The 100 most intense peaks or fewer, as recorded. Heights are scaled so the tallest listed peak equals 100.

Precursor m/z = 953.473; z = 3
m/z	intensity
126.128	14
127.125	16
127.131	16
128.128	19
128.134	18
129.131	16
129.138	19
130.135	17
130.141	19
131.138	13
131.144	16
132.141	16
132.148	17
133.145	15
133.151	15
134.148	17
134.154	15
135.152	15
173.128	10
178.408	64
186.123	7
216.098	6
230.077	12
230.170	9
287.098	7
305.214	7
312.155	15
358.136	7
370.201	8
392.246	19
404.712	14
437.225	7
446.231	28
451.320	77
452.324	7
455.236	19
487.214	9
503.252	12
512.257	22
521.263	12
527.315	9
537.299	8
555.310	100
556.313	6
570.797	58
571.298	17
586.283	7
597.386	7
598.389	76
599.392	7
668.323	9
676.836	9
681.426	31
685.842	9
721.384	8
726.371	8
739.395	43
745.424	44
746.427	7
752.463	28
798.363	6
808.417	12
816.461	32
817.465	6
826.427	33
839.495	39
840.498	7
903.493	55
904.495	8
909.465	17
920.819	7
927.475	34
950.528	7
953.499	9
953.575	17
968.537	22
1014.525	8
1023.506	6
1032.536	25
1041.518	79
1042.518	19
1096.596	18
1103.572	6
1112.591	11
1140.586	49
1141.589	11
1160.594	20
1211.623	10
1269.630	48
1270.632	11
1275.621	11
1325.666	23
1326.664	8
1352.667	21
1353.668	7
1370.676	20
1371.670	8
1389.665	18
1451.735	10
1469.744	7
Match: (tmtpro)-SYPSSTNVETVNDGAESAM(ox)FK(tmtpro)
Confidence in the match: almost certain, 99%
Close rivals: none
Mods: a TMTpro tag on the N-terminus, oxidation on M19 and a TMTpro tag on K21 | Share of listed intensity explained: 79% | Backbone bonds with an ion: 19 of 20 | Source protein: Advillin (AVIL, O75366) | Position in protein: 320-340 | Organism: Homo sapiens
Fragment assignments:
* 555.310 = b2
* 1041.518 = b7
* 451.320 = y1
* 598.389 = y2
* 903.493 = y5
* 1140.586 = b8
* 1269.630 = b9
* 745.424 = y3
* 739.395 = b4
* 839.495 = y5-CH4SO
* 927.475 = b6
* 826.427 = b5
* 816.461 = y4
* 681.426 = y3-CH4SO
* 752.463 = y4-CH4SO
* 1032.536 = y6
* 1325.666 = y10-CH4SO
* 968.537 = y6-CH4SO
* 1352.667 = b10-H2O
* 1160.594 = y8
* 1370.676 = b10
* 392.246 = b1
* 1042.518 = b7 iso1
* 130.141 = reporter ion
* 128.128 = reporter ion
* 129.138 = reporter ion
* 1389.665 = y10
* 128.134 = reporter ion
* 1096.596 = y8-CH4SO
* 130.135 = reporter ion
* 134.148 = reporter ion
* 132.148 = reporter ion
* 129.131 = reporter ion
* 132.141 = reporter ion
* 127.125 = reporter ion
* 131.144 = reporter ion
* 127.131 = reporter ion
* 133.145 = reporter ion
* 134.154 = reporter ion
* 135.152 = reporter ion
* 133.151 = reporter ion
* 126.128 = reporter ion
* 131.138 = reporter ion
* 808.417 = b5-H2O
* 230.077 = int(ND)
* 1270.632 = b9 iso1
* 1275.621 = y9
* 1112.591 = a8
* 1141.589 = b8 iso1
* 1211.623 = y9-CH4SO
* 1451.735 = b11-H2O
* 527.315 = a2
* 487.214 = int(PSSTN)
* 1014.525 = y6-H2O
* 537.299 = b2-H2O
* 721.384 = b4-H2O
* 904.495 = y5 iso1
* 1371.670 = b10 iso1
* 1326.664 = y10-CH4SO iso1
* 1469.744 = b11
* 305.214 = intact tag
* 358.136 = int(NDGA)
* 746.427 = y3 iso1
* 1353.668 = b10-H2O iso1
* 586.283 = int(PSSTNV)
* 452.324 = y1 iso1
* 287.098 = int(NDG)
* 599.392 = y2 iso1
* 840.498 = y5-CH4SO iso1
* 216.098 = int(TN)
* 556.313 = b2 iso1
* 1103.572 = y7
* 1023.506 = b7-H2O
* 817.465 = y4 iso1

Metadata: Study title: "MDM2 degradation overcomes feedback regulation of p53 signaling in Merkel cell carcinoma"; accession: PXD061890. Sample organism: Homo sapiens. Proteolytic enzyme: trypsin. The instrument in this experiment was Orbitrap Fusion Lumos; ions were fragmented by HCD.